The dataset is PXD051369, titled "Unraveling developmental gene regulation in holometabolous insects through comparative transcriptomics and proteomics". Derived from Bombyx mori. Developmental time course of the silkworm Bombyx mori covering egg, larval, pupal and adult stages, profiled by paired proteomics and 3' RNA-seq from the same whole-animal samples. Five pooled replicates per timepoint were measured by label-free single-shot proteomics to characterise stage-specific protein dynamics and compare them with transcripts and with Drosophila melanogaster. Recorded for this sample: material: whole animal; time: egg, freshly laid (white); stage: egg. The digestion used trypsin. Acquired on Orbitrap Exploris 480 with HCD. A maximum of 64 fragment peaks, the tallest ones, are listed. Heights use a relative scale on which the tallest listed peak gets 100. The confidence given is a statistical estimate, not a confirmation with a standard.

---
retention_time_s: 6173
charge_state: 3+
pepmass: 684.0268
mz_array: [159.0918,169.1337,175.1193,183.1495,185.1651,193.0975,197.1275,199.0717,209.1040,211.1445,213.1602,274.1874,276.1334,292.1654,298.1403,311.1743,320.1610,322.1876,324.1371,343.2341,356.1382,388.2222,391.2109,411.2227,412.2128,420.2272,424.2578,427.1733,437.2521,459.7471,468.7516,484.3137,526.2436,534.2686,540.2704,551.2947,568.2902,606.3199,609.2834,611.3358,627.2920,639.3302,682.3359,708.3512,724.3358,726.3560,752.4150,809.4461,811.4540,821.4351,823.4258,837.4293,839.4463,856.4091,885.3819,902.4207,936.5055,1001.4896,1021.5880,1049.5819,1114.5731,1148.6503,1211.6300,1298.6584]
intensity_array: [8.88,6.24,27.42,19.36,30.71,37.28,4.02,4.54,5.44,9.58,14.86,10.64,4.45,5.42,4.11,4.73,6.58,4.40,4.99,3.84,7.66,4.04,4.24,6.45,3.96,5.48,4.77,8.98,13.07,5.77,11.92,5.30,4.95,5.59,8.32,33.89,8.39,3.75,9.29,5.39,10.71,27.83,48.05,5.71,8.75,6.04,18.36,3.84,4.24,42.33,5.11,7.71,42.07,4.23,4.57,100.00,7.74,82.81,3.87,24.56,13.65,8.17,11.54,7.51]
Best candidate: unassigned